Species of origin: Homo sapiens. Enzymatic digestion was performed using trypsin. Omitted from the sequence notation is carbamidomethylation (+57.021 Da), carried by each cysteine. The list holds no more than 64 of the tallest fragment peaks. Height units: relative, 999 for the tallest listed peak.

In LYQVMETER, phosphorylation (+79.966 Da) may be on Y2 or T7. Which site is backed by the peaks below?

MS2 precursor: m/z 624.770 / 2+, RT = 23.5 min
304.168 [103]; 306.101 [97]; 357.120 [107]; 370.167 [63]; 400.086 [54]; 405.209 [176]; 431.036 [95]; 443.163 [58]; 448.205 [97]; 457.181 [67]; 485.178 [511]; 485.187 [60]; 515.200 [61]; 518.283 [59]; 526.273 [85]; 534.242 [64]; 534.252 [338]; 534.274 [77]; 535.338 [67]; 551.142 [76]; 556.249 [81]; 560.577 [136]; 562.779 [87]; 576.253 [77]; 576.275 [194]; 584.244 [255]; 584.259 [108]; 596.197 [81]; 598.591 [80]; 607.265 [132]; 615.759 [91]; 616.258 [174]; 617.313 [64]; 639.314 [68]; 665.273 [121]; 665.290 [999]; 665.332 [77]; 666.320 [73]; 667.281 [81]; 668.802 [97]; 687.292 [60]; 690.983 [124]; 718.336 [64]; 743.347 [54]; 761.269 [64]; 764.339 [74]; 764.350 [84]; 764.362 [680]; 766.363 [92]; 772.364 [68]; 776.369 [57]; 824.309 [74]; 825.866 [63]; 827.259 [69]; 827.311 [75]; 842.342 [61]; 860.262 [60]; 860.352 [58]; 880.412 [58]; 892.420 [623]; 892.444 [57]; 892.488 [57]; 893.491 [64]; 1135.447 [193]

Y2 is the modified position, so the peptide reads LY[+79.9663]QVMETER. y4 at 534.252, y5 at 665.290 and y7 at 892.420 can be explained by Y2 but not by T7.

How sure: 99%
Identified fragments:
357.120: b2
405.209: y3
457.181: a3
485.178: b3
534.252: y4
556.249: a4
584.244: b4
615.759: prec-H2O(2+)
616.258: prec-NH3(2+)
665.290: y5
764.362: y6
827.311: b6-NH3
892.420: y7
1135.447: y8